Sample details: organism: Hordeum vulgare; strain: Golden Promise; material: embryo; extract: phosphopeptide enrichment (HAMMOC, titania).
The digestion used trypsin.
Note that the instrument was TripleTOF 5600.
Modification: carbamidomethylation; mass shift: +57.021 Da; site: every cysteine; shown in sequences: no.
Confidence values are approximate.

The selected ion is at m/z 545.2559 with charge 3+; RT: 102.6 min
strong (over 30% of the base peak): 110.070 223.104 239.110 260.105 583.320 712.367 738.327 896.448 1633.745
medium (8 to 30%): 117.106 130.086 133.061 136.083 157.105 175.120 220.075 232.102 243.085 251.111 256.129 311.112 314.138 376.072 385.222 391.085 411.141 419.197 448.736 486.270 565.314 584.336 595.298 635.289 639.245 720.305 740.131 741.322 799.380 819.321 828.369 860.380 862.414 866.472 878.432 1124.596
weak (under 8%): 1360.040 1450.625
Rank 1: VCSYLDPSEPTHTK
Confidence: firm
Next best: none found
Mods: only the fixed ones | Precursor error: +0.3 ppm | Intensity explained: 48% | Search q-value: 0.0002
What each peak is: 583.320: y5; 896.448: y8; 260.105: b2; 738.327: b6; 712.367: y6; 110.070: imm. H; 878.432: y8-H2O; 314.138: PSE internal; 486.270: y4; 565.314: y5-H2O; 385.222: y3; 720.305: b6-H2O; 799.380: y7; 130.086: y1-NH3